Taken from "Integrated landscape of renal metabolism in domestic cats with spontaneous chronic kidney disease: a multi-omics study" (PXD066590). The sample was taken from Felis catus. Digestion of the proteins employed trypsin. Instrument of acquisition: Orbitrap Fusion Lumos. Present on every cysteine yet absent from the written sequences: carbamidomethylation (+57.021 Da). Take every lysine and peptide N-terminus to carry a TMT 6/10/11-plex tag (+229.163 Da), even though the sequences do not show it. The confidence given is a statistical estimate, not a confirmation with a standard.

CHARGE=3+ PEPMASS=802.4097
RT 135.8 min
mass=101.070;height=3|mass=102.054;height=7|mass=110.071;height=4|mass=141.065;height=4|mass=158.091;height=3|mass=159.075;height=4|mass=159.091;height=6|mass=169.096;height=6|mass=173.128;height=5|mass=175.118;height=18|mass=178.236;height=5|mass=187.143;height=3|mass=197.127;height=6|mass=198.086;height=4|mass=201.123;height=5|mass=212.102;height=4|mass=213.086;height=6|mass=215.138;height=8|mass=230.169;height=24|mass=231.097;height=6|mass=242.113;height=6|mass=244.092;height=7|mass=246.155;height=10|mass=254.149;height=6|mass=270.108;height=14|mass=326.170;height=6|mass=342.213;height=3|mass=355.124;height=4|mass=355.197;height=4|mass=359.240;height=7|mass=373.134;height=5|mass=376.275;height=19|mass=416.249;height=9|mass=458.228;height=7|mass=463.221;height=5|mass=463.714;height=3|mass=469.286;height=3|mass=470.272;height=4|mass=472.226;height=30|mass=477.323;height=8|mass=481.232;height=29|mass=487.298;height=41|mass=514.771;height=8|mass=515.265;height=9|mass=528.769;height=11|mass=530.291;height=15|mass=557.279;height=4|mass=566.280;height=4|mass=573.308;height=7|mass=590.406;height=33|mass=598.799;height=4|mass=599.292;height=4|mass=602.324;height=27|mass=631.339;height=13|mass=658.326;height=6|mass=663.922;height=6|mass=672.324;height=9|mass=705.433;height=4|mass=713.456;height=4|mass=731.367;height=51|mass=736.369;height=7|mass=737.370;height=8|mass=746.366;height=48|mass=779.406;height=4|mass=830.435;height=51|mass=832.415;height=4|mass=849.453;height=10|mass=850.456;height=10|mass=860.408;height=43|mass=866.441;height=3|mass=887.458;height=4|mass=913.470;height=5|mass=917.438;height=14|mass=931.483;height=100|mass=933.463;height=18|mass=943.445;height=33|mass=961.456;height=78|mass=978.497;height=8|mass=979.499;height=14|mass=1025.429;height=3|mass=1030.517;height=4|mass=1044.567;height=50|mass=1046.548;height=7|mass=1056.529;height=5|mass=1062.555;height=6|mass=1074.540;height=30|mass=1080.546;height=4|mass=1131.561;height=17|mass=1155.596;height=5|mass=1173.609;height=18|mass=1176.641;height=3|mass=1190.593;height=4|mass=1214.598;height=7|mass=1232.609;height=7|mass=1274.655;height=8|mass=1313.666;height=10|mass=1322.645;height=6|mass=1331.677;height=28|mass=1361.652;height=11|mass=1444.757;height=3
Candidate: WNTDNTLGTEITVEDQLAR
Confidence: 99%
Modified residues: only the fixed ones; Theoretical neutral mass: 2404.2073 Da; Explained intensity: 70%; Cleavages seen: 18 of 18; Source protein: Non-selective voltage-gated ion channel VDAC1 (VDAC2, A0ABI8A0Q6); Protein positions: 151-169; Protein's organism: Felis catus; Observed mass: 2404.207 Da; Order not fixed by the main ion series: none
Fragment matches:
175.118,y(1)
246.155,y(2)
359.240,y(3)
487.298,y(4)
602.324,y(5)
731.367,y(6)
830.435,y(7)
931.483,y(8)
1044.567,y(9)
1173.609,y(10)
1274.655,y(11)
1331.677,y(12)
1444.757,y(13)
416.249,b(1)
530.291,b(2)
631.339,b(3)
746.366,b(4)
860.408,b(5)
961.456,b(6)
1074.540,b(7)
1131.561,b(8)
1232.609,b(9)
1361.652,b(10)
158.091,y(1)-NH3
342.213,y(3)-NH3
469.286,y(4)-H2O
470.272,y(4)-NH3
913.470,y(8)-H2O
1155.596,y(10)-H2O
1313.666,y(12)-H2O
943.445,b(6)-H2O
1056.529,b(7)-H2O
1214.598,b(9)-H2O
832.415,a(5)
933.463,a(6)
1046.548,a(7)
141.065,int(GT-H2O)
159.075,int(GT)
173.128,int(TV-CO)
187.143,int(TL-CO)
197.127,int(TL-H2O)
201.123,int(TV)
213.086,int(TE-H2O)
215.138,int(TL)
231.097,int(TE)
244.092,int(DQ)
355.124,int(EDQ-H2O)
373.134,int(EDQ)
101.070,imm. Q
102.054,imm. E
159.091,imm. W
230.169,whole tag